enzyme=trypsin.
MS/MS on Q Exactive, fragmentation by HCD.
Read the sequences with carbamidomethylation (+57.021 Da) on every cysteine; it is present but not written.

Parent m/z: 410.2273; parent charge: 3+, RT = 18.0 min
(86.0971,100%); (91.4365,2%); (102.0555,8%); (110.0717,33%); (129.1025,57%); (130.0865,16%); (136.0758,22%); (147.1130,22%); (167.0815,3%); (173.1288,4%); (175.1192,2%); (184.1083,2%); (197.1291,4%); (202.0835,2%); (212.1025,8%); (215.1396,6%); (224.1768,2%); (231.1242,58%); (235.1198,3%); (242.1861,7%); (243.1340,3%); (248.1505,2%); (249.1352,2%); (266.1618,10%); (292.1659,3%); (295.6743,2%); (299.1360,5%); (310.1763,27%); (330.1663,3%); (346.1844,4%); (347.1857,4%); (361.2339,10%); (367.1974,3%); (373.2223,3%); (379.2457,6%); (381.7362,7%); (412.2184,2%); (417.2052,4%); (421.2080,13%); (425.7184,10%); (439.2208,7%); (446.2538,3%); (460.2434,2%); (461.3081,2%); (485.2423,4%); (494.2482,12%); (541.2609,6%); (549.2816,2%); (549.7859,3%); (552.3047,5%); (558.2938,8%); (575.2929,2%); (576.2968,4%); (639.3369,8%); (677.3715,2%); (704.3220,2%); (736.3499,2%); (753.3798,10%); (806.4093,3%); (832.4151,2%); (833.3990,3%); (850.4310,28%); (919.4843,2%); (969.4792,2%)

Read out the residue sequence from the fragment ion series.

The precursor m/z of 410.2273 at charge 3+ translates to a neutral mass of 1227.660 Da.

With water plus a proton (19.018) as the starting point, the y ladder from the C-terminus reads:
y1 147.1130: +128.0952 = K
y2 310.1763: +163.0633 = Y
y3 439.2208: +129.0445 = E
y4 552.3047: +113.0839 = L/I
y5 639.3369: +87.0322 = S
y6 753.3798: +114.0429 = N
y7 850.4310: +97.0512 = P
Gap between the last y ion and the whole peptide (MH+): 378.24 = a gap that this step does not resolve

Take a proton (1.007) as the start and read the b series from the N-terminus:
b2 242.1861: +241.1788 = a gap, perhaps K + L/I
b3 379.2457: +137.0596 = H
b? 677.3715: +298.1258 = a gap that this step does not resolve

These singly charged ions give only part of the sequence: <241.1788>HPNSLEYK. Read L as L or I.

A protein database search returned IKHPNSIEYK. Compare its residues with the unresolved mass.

IK accounts for the 241.1788 gap (calc. 241.179).
Calculated mass 1227.661 Da; observed 1227.660 Da.

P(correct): 99%
Ion assignments:
147.1130	y1
310.1763	y2
439.2208	y3
552.3047	y4
639.3369	y5
753.3798	y6
850.4310	y7
425.7184	y7++
494.2482	y8++
558.2938	y9++
242.1861	b2
379.2457	b3
295.6743	b5++
677.3715	b6
129.1025	y1-H2O
130.0865	y1-NH3
292.1659	y2-H2O
421.2080	y3-H2O
736.3499	y6-NH3
832.4151	y7-H2O
833.3990	y7-NH3
417.2052	y7-NH3++
969.4792	y8-H2O
485.2423	y8-H2O++
549.7859	y9-NH3++
224.1768	b2-H2O
361.2339	b3-H2O
184.1083	internal PN-CO
202.0835	internal NS
212.1025	internal PN
215.1396	internal IE-CO
235.1198	internal HP
243.1340	internal IE
266.1618	internal KH
299.1360	internal PNS
330.1663	internal SIE
412.2184	internal PNSI
541.2609	internal PNSIE
704.3220	internal PNSIEY
86.0971	Imm-L/I
102.0555	Imm-E
110.0717	Imm-H
136.0758	Imm-Y